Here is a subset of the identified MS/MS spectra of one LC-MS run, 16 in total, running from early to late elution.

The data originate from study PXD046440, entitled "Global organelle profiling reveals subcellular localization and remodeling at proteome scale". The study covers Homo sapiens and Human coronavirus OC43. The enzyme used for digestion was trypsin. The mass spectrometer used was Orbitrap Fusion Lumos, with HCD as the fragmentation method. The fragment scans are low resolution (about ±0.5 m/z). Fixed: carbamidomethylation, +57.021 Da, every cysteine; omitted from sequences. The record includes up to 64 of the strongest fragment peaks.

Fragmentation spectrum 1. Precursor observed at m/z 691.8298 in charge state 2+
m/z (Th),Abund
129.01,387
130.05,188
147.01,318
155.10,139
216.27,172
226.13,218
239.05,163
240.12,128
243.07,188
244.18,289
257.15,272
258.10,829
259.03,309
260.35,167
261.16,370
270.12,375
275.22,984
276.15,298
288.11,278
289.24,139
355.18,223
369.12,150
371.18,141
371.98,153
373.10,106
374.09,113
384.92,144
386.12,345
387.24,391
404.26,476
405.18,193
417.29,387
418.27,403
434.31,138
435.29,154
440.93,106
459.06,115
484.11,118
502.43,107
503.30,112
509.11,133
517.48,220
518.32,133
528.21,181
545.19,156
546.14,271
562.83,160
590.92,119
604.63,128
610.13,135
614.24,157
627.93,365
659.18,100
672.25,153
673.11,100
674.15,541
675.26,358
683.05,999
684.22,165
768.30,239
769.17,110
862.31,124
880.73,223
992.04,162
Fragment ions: y(1) +K = 147.01, y(2) +N = 261.16, y(3) +L = 374.09, y(4) +E = 503.30, y(6) +HQ = 768.30, y(6)(2+) = 384.92, b(2) +EN = 244.18, b(4) +EE = 502.43, y(1)-18 = 129.01, y(2)-18 = 243.07, b(2)-18 = 226.13, b(3)-18 = 355.18, b(4)-18 = 484.11, b(7)-18 = 862.31, precursor-18(2+) = 683.05, y(6) 13C = 769.17
Proposed peptide: ENEELHQELNK
How sure: 99%
Alternative assignments: n/a
Observed mass: 1381.645 Da

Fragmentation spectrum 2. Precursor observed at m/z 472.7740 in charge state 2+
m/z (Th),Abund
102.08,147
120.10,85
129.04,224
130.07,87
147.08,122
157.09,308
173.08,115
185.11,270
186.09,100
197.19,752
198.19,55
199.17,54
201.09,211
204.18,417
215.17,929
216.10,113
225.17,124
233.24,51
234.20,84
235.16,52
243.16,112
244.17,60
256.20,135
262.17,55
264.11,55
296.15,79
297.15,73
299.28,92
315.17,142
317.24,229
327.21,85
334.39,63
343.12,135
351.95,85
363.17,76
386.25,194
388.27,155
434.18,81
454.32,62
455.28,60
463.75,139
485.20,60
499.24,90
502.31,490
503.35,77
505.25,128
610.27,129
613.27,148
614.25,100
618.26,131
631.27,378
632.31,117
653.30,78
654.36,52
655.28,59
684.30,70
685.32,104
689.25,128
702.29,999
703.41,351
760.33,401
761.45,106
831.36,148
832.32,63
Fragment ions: y(1) +K = 147.08, y(3) +SE = 363.17, y(4) +A = 434.18, y(5) +A = 505.25, y(6) +L = 618.26, y(7) +A = 689.25, y(8) +A = 760.33, y(9) +A = 831.36, b(2) +LA = 185.11, b(3) +A = 256.20, b(4) +A = 327.21, y(1)-18 = 129.04, a(2) = 157.09, precursor-18(2+) = 463.75, y(8) 13C = 761.45, y(9) 13C = 832.32
Proposed peptide: LAAALAASEK
How sure: 98%
Alternative assignments: n/a
Observed mass: 943.533 Da

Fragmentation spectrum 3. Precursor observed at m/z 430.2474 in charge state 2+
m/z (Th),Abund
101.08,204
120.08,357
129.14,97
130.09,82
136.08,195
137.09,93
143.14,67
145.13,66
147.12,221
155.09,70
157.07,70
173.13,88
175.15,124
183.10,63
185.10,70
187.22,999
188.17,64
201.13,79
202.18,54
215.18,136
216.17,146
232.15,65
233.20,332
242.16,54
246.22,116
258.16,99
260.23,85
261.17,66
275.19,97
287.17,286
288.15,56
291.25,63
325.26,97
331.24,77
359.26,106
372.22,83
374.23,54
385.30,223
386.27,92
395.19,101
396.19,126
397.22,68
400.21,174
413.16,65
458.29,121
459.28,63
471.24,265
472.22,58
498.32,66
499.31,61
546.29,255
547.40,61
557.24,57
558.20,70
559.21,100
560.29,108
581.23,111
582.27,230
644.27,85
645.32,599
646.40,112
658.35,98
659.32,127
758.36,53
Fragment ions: y(1) +K = 147.12, y(2) +L = 260.23, y(3) +A = 331.24, y(5) +SQ = 546.29, y(6) +L = 659.32, b(2) +EA = 201.13, y(1)-18 = 129.14, y(2)-18 = 242.16, b(2)-18 = 183.10, b(6)-18 = 582.27, a(2) = 173.13, y(5) 13C = 547.40
Proposed peptide: EALSQALK
How sure: 90%
Alternative assignments: n/a
Observed mass: 858.480 Da

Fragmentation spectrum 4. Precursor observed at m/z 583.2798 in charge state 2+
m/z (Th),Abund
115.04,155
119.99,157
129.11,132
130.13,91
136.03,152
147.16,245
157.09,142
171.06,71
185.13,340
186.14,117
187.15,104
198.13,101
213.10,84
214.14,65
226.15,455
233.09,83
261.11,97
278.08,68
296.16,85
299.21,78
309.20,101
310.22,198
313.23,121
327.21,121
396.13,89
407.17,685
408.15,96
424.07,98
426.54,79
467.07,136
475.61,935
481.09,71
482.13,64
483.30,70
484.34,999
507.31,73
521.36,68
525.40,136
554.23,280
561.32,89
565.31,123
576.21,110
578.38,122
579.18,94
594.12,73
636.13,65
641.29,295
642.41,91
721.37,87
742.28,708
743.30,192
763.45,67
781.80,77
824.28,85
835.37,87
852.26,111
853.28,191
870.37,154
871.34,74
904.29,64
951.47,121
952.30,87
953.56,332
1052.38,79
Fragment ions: y(1) +K = 147.16, y(2) +Y = 310.22, y(3) +P = 407.17, y(4) +F = 554.23, y(5) +S = 641.29, y(6) +T = 742.28, y(7) +Q = 870.37, y(8)(2+) +P = 484.34, b(3) +[-17.0265]-QSP = 296.16, b(4) +Q = 424.07, y(1)-18 = 129.11, b(3)-18 = 278.08, b(5)-18 = 507.31, b(6)-18 = 594.12, a(2) = 171.06, a(4) = 396.13, imm(F) = 119.99, imm(Y) = 136.03, y(3) 13C = 408.15, y(5) 13C = 642.41, y(6) 13C = 743.30, y(7) 13C = 871.34
Proposed peptide: [-17.0265]-QSPQTSFPYK
How sure: 99%
Alternative assignments: n/a
Observed mass: 1164.545 Da

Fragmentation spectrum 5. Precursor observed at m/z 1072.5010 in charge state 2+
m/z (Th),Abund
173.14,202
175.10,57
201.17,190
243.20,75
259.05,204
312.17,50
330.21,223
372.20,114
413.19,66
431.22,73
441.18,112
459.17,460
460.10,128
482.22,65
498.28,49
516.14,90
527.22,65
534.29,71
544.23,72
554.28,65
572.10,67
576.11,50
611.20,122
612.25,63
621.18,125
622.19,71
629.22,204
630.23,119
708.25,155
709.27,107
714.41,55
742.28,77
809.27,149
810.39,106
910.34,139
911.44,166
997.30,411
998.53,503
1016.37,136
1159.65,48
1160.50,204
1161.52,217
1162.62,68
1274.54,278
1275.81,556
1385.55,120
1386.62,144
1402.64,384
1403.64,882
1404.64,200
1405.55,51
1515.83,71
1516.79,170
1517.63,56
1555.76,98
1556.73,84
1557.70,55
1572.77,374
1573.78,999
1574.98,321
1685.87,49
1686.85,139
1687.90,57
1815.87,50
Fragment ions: y(1) +R = 175.10, y(4) +CQA = 534.29, y(5) +S = 621.18, y(6) +S = 708.25, y(7) +T = 809.27, y(8) +T = 910.34, y(9) +S = 997.30, y(10) +Y = 1160.50, y(11) +N = 1274.54, y(12) +Q = 1402.64, y(13) +I = 1515.83, y(14) +G = 1572.77, y(15) +I = 1685.87, b(2) +SL = 201.17, b(3) +E = 330.21, b(4) +E = 459.17, b(6) +IG = 629.22, b(7) +I = 742.28, y(4)-18 = 516.14, y(12)-17 = 1385.55, y(14)-17 = 1555.76, b(3)-18 = 312.17, b(4)-18 = 441.18, b(5)-18 = 554.28, b(6)-18 = 611.20, a(2) = 173.14, a(4) = 431.22, a(5) = 544.23, a(7) = 714.41, b(4) 13C = 460.10, b(6)-18 13C = 612.25, y(14)-17 13C = 1556.73
Proposed peptide: SLEEIGIQNYSTTSSCQAR
How sure: 99%
Alternative assignments: n/a
Observed mass: 2142.987 Da

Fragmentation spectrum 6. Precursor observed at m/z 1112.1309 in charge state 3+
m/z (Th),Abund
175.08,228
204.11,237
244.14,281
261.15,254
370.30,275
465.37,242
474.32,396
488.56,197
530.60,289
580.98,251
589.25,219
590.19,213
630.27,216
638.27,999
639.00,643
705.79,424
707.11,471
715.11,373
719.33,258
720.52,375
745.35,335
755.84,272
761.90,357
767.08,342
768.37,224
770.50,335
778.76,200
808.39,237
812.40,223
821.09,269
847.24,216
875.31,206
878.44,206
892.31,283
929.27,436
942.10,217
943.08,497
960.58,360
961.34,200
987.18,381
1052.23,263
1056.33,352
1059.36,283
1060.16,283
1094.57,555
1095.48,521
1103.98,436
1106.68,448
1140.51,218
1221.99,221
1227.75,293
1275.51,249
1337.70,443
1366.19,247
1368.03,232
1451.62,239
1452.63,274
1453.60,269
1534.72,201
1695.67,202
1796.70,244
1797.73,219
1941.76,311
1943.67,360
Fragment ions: y(1) +R = 175.08, y(3) +WI = 474.32, y(4) +D = 589.25, y(6) +EE = 847.24, y(7) +L = 960.58, y(11) = 1451.62, y(26)(3+) = 1060.16, b(5) = 630.27, b(8) +HYE = 1059.36, b(8)(2+) = 530.60, b(9)(2+) +T = 580.98, b(10) +D = 1275.51, b(10)(2+) = 638.27, b(12)(2+) +YT = 770.50, b(13)(2+) +T = 821.09, b(3)-17 = 370.30
Proposed peptide: RTEQDHYETDYTTGGESCDELEEDWIR
How sure: 99%
Alternative assignments: n/a
Observed mass: 3333.371 Da

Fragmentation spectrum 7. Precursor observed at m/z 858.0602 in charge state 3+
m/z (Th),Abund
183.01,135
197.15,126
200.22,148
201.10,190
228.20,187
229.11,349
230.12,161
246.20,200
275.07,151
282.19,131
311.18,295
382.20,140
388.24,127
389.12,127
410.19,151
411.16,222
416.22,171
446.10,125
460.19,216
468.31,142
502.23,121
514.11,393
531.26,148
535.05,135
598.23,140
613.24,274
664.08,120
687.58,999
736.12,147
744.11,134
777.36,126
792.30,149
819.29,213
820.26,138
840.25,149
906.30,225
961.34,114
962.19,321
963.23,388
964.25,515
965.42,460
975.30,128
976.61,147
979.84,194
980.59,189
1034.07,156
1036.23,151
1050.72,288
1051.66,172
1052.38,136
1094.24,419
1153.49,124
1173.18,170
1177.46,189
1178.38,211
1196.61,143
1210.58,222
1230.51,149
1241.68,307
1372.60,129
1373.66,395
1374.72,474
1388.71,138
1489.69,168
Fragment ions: y(4) = 460.19, y(8) = 819.29, y(8)(2+) = 410.19, y(10) +GV = 975.30, y(17)(2+) = 906.30, y(18)(2+) +F = 979.84, y(19)(2+) +I = 1036.23, y(21)(2+) +CN = 1173.18, y(22)(2+) +N = 1230.51, b(2) +IN = 228.20, b(3) +C = 388.24, b(4) +N = 502.23, b(17)(2+) = 964.25, a(2) = 200.22, y(12)(2+) or b(5)-17 = 598.23, y(8) 13C = 820.26
Proposed peptide: INCNIFSYDYSGYGVSSGKPSEK
How sure: 90%
Alternative assignments: n/a
Observed mass: 2571.159 Da

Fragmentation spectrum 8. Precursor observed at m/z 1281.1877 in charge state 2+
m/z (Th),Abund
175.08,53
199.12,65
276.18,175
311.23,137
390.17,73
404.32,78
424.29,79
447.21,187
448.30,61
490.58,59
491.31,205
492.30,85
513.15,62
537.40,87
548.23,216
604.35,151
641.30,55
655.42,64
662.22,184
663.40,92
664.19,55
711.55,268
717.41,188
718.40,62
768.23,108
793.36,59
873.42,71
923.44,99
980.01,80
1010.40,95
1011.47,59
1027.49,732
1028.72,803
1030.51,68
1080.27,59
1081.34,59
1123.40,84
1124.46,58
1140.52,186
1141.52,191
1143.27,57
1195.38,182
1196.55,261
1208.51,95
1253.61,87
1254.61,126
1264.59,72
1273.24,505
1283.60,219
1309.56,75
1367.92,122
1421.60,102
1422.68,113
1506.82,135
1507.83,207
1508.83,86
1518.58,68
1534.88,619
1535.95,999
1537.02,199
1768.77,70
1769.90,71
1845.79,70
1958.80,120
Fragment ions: y(2) +EK = 276.18, y(3) +Q = 404.32, y(4) +S = 491.31, y(5) +L = 604.35, y(6) +L = 717.41, y(9) +PNV = 1027.49, y(10) +I = 1140.52, y(11) +L = 1253.61, b(4) = 513.15, b(10) = 1195.38, b(12) +IL = 1421.60, b(12)(2+) = 711.55, b(13) +I = 1534.88, b(13)(2+) = 768.23, b(15)(2+) +PN = 873.42, a(13) = 1506.82, y(4) 13C = 492.30, y(6) 13C = 718.40, b(12) 13C = 1422.68
Proposed peptide: RENISHNTQDILIPNVLLSQEK
How sure: 99%
Alternative assignments: n/a
Observed mass: 2560.361 Da

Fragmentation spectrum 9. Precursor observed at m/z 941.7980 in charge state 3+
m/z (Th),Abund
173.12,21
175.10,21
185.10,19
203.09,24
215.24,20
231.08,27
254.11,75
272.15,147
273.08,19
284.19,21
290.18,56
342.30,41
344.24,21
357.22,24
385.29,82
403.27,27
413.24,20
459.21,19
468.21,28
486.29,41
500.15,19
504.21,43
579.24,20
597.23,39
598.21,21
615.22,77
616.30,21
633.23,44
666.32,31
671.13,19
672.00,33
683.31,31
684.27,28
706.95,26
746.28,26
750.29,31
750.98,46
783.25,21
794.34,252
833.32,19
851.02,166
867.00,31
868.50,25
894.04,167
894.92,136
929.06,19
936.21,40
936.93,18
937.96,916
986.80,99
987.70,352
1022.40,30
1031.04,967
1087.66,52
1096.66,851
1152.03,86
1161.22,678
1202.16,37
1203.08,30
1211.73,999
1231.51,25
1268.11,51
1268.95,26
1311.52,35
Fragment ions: y(2) +PR = 272.15, y(6) = 683.31, y(6)(2+) = 342.30, y(15)(2+) = 706.95, y(16)(2+) +S = 750.29, y(17)(2+) +S = 794.34, y(19)(2+) +SI = 894.04, y(20)(2+) +S = 937.96, y(21)(2+) +V = 986.80, y(22)(2+) +S = 1031.04, b(2) +DS = 203.09, b(3) +S = 290.18, b(4) +L = 403.27, b(5) +T = 504.21, b(6) +E = 633.23, y(2)-18 = 254.11, y(6)-17 = 666.32, y(25)-18(2+) = 1202.16, b(4)-18 = 385.29, b(5)-18 = 486.29, b(6)-18 = 615.22, b(7)-18 = 746.28, y(24)-17(2+) or y(24)-18(2+) = 1152.03, b(6)-18 13C = 616.30
Proposed peptide: DSSLTEMSVSSISSAGSSVASAVPSARPR
How sure: 99%
Alternative assignments: n/a
Observed mass: 2822.372 Da

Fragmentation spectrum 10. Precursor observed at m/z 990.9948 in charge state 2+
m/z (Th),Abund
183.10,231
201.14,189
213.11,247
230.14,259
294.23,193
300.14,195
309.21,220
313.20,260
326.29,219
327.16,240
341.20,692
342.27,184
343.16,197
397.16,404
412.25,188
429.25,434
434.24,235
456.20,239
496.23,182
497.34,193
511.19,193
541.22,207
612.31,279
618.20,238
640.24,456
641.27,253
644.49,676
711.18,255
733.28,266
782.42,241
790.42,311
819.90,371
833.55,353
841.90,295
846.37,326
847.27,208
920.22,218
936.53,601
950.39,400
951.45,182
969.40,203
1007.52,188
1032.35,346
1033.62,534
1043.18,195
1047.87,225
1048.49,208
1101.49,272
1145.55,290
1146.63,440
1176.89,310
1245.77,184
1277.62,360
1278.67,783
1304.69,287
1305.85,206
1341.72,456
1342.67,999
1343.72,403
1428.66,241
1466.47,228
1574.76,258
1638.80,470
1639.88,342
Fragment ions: y(3) +PAR = 343.16, y(5) +QM[+15.9949] = 618.20, y(6) +D = 733.28, y(7) +L = 846.37, y(8) +W = 1032.35, y(9) +L = 1145.55, y(11) +PV = 1341.72, y(14)(2+) +PDQ = 841.90, b(3) +IAD = 300.14, b(4) +P = 397.16, b(6) +DQ = 640.24, b(14) = 1638.80, a(6) = 612.31, b(6) 13C = 641.27, y(7) 13C = 847.27, b(14) 13C = 1639.88
Proposed peptide: IADPDQPVLWLDQM[+15.9949]PAR
How sure: 99%
Alternative assignments: n/a
Observed mass: 1979.975 Da

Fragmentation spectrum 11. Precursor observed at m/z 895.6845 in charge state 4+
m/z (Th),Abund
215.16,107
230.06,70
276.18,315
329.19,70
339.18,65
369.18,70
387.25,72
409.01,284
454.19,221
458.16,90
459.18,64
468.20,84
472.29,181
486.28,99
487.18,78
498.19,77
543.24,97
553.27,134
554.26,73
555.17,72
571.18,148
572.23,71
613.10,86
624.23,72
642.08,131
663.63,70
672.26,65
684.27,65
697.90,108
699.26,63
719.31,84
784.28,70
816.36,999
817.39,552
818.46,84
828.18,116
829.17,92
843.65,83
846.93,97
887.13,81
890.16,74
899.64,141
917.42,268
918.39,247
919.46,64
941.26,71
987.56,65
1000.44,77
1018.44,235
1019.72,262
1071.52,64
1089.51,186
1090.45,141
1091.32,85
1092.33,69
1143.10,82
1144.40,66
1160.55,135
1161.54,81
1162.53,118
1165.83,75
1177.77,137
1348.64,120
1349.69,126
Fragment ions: y(2) +TR = 276.18, y(7) = 719.31, y(8) +P = 816.36, y(9) +T = 917.42, y(10) +T = 1018.44, y(11) +A = 1089.51, y(12) +A = 1160.55, y(14) +ST = 1348.64, b(4) = 472.29, b(5) +V = 571.18, b(7) +AG = 699.26, b(8) +E = 828.18, y(4)-18 = 486.28, y(10)-18 = 1000.44, y(11)-18 = 1071.52, b(3)-18 = 339.18, b(4)-18 = 454.19, b(5)-18 = 553.27, b(6)-18 = 624.23, a(2) = 215.16, a(3) = 329.19, a(5) = 543.24, b(5) 13C = 572.23, y(8) 13C = 817.39, y(11) 13C = 1090.45, y(12) 13C = 1161.54, y(14) 13C = 1349.69
Proposed peptide: EINDVAGEIDSVTSSGTAPSTTVSTAATTPGSAIDTR
How sure: 90%
Alternative assignments: n/a
Observed mass: 3578.709 Da

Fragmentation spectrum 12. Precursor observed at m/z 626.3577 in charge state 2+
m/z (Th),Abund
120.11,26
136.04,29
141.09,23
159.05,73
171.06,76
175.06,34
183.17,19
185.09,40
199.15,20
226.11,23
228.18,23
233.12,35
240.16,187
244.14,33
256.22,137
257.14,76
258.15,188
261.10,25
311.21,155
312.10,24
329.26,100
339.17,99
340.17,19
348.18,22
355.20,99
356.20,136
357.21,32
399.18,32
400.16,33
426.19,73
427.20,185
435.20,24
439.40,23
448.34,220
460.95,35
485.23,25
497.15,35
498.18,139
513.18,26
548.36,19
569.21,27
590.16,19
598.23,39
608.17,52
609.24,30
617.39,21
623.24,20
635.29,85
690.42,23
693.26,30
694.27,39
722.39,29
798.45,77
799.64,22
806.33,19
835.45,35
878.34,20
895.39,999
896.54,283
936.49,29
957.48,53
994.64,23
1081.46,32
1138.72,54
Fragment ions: y(1) +R = 175.06, y(3) +LF = 435.20, y(4) +L = 548.36, y(5) +S = 635.29, y(6) +Y = 798.45, y(7) +P = 895.39, y(7)(2+) = 448.34, y(8) +V = 994.64, y(8)(2+) = 498.18, y(9) +S = 1081.46, y(10) +G = 1138.72, b(2) +LG = 171.06, b(3) +S = 258.15, b(3)-18 = 240.16, b(4)-18 = 339.17, a(4) = 329.26, imm(F) = 120.11, imm(Y) = 136.04, y(6) 13C = 799.64, y(7) 13C = 896.54
Proposed peptide: LGSVPYSLLFR
How sure: 99%
Alternative assignments: n/a
Observed mass: 1250.701 Da

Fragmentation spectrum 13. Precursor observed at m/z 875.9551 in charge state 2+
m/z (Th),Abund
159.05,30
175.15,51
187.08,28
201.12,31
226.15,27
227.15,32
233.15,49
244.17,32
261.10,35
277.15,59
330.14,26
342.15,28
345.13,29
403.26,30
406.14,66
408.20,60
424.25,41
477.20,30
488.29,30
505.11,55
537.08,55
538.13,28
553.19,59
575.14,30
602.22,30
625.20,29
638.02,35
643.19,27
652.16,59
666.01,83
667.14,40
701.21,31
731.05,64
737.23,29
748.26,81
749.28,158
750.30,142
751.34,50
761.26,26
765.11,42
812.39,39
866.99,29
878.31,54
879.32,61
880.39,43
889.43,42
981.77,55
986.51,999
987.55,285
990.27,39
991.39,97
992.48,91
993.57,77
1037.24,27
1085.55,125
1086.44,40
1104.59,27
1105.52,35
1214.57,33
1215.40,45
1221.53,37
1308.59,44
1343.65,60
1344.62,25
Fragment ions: y(1) +R = 175.15, y(4) +SLL = 488.29, y(5) +S = 575.14, y(9) = 889.43, y(10) +P = 986.51, y(11) +V = 1085.55, y(12) +E = 1214.57, y(13) +E = 1343.65, b(2) +IF = 261.10, b(3) +M[+15.9949] = 408.20, b(4) +E = 537.08, b(5) +E = 666.01, b(6)-17 = 748.26, a(2) = 233.15, precursor-18(2+) = 866.99, b(5) 13C = 667.14, y(10) 13C = 987.55, y(11) 13C = 1086.44, y(13) 13C = 1344.62
Proposed peptide: IFM[+15.9949]EEVPGGSLSSLLR
How sure: 99%
Alternative assignments: n/a
Observed mass: 1749.896 Da

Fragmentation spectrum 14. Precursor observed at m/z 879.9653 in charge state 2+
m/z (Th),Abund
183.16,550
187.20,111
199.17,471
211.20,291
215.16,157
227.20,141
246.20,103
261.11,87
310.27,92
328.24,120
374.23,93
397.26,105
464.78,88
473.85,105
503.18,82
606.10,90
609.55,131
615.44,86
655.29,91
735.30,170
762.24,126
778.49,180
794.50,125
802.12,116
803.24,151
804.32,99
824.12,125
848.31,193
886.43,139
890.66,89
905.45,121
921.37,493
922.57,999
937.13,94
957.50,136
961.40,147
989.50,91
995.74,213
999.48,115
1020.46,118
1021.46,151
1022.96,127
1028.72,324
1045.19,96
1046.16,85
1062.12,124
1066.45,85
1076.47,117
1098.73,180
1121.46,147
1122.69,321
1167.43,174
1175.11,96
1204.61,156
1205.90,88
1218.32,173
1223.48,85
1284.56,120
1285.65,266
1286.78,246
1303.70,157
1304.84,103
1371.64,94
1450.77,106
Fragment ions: y(7) = 824.12, y(8) +P = 921.37, y(9) +V = 1020.46, y(10) +T = 1121.46, y(11) +Y = 1284.56, b(2) +TL = 215.16, b(3) +L = 328.24, y(6)-18 = 735.30, b(3)-18 = 310.27, a(2) = 187.20
Proposed peptide: TLLM[+15.9949]YTVPAVQGFFR
How sure: 90%
Alternative assignments: n/a
Observed mass: 1757.916 Da

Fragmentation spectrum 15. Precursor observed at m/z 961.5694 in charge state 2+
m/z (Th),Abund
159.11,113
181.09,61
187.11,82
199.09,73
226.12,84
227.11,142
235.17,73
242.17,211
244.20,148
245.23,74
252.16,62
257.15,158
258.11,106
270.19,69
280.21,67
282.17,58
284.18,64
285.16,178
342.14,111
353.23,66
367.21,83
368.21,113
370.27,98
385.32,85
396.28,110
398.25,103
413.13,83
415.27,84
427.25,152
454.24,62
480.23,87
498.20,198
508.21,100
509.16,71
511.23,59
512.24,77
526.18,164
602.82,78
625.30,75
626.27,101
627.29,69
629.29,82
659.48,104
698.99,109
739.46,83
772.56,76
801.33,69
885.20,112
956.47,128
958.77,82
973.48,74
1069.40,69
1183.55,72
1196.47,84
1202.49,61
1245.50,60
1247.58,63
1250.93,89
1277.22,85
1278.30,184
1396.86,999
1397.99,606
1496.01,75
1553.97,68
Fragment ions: y(6) = 659.48, y(7) +L = 772.56, y(9) +AL = 956.47, y(13) = 1396.86, y(13)(2+) = 698.99, y(14) +V = 1496.01, b(2) +LQ = 242.17, b(3) +Q = 370.27, b(4) +G = 427.25, b(5) +V = 526.18, b(3)-17 = 353.23, b(5)-18 = 508.21, a(3) = 342.14, a(5) = 498.20, y(13) 13C = 1397.99
Proposed peptide: LQQGVPETIALLTLANIK
How sure: 99%
Alternative assignments: n/a
Observed mass: 1921.124 Da

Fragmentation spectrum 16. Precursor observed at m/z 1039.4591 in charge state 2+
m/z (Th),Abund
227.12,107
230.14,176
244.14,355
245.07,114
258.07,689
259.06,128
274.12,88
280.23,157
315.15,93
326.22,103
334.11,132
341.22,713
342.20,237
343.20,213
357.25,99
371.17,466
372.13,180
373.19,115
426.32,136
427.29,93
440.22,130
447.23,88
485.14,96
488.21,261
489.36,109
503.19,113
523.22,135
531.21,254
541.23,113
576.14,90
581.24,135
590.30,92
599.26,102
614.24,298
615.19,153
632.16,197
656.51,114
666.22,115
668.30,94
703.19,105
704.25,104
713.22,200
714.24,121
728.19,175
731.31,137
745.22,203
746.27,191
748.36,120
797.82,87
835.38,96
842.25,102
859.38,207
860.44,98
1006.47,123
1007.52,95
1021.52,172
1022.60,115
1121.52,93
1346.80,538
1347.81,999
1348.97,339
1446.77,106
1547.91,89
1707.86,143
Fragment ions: y(3) +NWK = 447.23, y(4) +E = 576.14, y(6) +MQ = 835.38, y(7) +W = 1021.52, b(6) = 745.22, y(2)-18 = 315.15, b(4)-17 = 485.14, b(5)-17 = 599.26, b(6)-17 = 728.19, y(7) 13C = 1022.60
Proposed peptide: [-17.0265]-QFNENEAIQWMQENWK
How sure: 90%
Alternative assignments: n/a
Observed mass: 2076.904 Da